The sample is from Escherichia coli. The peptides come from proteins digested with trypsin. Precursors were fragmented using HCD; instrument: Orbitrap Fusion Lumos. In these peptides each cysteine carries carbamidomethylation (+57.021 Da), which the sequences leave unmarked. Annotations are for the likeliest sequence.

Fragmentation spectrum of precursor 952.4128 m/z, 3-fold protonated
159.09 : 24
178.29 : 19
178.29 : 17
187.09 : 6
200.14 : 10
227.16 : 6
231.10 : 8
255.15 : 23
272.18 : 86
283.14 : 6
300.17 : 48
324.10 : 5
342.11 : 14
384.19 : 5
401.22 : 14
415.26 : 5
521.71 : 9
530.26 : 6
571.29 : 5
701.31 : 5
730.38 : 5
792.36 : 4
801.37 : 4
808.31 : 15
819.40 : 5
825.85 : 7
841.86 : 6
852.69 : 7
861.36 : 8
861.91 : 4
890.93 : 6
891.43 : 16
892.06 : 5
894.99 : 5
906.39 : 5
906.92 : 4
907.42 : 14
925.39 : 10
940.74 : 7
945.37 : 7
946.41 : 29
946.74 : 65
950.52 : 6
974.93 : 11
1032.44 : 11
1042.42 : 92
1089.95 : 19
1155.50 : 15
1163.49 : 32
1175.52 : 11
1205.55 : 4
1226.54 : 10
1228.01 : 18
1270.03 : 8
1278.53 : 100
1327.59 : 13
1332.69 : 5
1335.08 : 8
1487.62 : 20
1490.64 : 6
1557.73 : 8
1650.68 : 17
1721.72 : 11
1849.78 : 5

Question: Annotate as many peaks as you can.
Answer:
342.11 y2
808.31 y8
945.37 y9
1042.42 y10
521.71 y10++
1155.50 y11
1226.54 y12
1327.59 y13
1487.62 y14
1650.68 y15
825.85 y15++
1721.72 y16
861.36 y16++
1849.78 y17
925.39 y17++
974.93 y18++
1032.44 y19++
1089.95 y20++
1163.49 y21++
1228.01 y22++
1278.53 y23++
852.69 y23+++
1335.08 y24++
300.17 b2
401.22 b3
530.26 b4
792.36 b6
1205.55 b10
324.10 y2-H2O
1270.03 y23-NH3++
272.18 a2
946.41 precursor-H2O+++
946.74 precursor-NH3+++
231.10 int(TE)
159.09 W immonium

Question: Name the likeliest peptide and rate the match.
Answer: WLTEFDDVQAYCTALPHHGGSGACY
Match probability: 99%